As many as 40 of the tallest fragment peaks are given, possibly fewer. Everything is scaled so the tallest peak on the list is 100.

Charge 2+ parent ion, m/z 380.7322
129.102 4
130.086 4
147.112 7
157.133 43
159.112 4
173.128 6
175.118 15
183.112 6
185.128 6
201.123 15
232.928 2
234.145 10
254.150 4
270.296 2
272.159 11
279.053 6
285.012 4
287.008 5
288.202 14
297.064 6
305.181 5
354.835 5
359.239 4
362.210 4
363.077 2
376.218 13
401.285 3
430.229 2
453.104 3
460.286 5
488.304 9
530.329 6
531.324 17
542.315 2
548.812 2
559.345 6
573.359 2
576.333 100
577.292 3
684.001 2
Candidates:
* AISIAASK (99%)
Mods: none
Molecular formula: C33H61N9O11
Monoisotopic mass: 759.4491 Da
Intensity explained: 63%
Cleavages seen: 6 of 7
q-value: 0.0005
Neutral mass: 759.450 Da
Fragment matches: y1 = 147.112, y2 = 234.145, y3 = 305.181, y4 = 376.218, y6 = 576.333, b2 = 185.128, b3 = 272.159, y1-H2O = 129.102, y1-NH3 = 130.086, b3-H2O = 254.150, a2 = 157.133, int IS-CO = 173.128, int IS-H2O = 183.112, int IS = 201.123

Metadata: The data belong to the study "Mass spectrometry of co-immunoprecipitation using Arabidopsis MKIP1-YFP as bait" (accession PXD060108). The sample analysed here came from Arabidopsis thaliana. Experimental condition: strain: Col-0; extract: anti-YFP co-immunoprecipitate. The sample was digested using trypsin. Instrument: Q Exactive. Fragment peaks have been charge-reduced to 1+ wherever their charge could be determined.